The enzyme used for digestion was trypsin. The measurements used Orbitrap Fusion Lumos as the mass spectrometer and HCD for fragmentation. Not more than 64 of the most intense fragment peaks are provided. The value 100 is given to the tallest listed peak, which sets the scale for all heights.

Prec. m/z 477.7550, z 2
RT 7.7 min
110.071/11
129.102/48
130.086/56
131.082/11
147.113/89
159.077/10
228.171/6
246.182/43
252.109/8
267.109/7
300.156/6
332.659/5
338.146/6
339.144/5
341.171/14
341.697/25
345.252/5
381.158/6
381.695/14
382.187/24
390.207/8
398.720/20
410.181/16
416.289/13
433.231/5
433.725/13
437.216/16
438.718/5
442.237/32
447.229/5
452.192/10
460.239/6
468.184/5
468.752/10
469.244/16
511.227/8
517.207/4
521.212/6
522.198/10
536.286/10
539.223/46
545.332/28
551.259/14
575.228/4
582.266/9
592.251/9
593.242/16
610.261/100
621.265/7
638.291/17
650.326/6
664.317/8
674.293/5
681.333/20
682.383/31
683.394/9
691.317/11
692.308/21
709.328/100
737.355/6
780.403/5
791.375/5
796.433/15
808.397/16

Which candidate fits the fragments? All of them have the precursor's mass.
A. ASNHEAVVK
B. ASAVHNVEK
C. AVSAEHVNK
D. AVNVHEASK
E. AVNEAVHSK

(A)
Ion types: b and y; matched: 15 for A, 6 for B, 3 for C, 4 for D and 3 for E.

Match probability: 99%
Fragment assignments: imm H 110.071 | y1-H2O 129.102 | y1-NH3 130.086 | a2 131.082 | y1 147.113 | b2 159.077 | y2-H2O 228.171 | y2 246.182 | int. NH 252.109 | int. HE 267.109 | int. EAV 300.156 | int. HEA 338.146 | int. SNH 339.144 | y6(2+) 341.697 | y3 345.252 | a4 382.187 | y7-NH3(2+) 390.207 | y7(2+) 398.720 | b4 410.181 | y4 416.289 | y8-H2O(2+) 433.231 | y8-NH3(2+) 433.725 | int. HEAV 437.216 | y8(2+) 442.237 | int. NHEA 452.192 | int. SNHE 468.184 | parent-H2O(2+) 468.752 | parent-NH3(2+) 469.244 | a5 511.227 | b5-H2O 521.212 | b5-NH3 522.198 | b5 539.223 | y5 545.332 | a6 582.266 | b6-H2O 592.251 | b6 610.261 | a7 681.333 | b7-H2O 691.317 | b7-NH3 692.308 | b7 709.328 | a8 780.403 | b8-NH3 791.375 | y7 796.433 | b8 808.397